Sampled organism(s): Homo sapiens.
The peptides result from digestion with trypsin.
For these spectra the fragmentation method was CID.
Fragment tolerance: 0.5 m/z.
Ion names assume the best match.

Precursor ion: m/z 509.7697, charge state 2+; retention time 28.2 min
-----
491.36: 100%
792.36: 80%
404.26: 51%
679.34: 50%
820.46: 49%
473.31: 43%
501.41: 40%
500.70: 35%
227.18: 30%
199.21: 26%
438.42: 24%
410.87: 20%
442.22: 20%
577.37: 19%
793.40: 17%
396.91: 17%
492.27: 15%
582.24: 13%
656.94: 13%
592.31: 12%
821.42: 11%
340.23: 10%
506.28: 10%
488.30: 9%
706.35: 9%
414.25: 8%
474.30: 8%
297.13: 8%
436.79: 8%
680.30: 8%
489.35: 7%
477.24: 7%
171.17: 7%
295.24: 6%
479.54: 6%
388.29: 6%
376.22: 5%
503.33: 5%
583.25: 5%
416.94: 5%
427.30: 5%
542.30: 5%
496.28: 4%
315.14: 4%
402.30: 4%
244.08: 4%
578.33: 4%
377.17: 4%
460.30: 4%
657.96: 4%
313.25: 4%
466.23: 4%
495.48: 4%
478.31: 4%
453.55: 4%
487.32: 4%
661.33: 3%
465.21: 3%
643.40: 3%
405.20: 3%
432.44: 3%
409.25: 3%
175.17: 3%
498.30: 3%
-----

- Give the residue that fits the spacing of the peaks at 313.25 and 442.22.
  They sit 128.97 apart, and that matches glutamate (E) (residue mass 129.04).

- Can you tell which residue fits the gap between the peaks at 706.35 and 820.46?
  Subtraction gives 114.11, which matches the residue mass of asparagine (N) (114.04).

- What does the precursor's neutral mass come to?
  It is 1017.525 Da, since (m/z − 1.00728) × 2 gives that value.

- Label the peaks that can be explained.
  175.17,y1 +R
409.25,y3 +FS
506.28,y4 +P
577.37,y5 +A
706.35,y6 +E
820.46,y7 +N
410.87,y7^2
460.30,y8^2 +V
199.21,b2 +VV
313.25,b3 +N
442.22,b4 +E
488.30,y4-H2O
295.24,b3-H2O
496.28,b5-NH3
592.31,b6-H2O
171.17,a2
414.25,a4
500.70,precursor-H2O^2
578.33,y5 isotope
821.42,y7 isotope

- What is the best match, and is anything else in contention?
  #1 VVNEAPFSR - high

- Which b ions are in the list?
  b2, b3 and b4.

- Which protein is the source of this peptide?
  Desmocollin-2 (DSC2, Q02487), residues 437 to 445.

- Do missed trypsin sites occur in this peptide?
  None.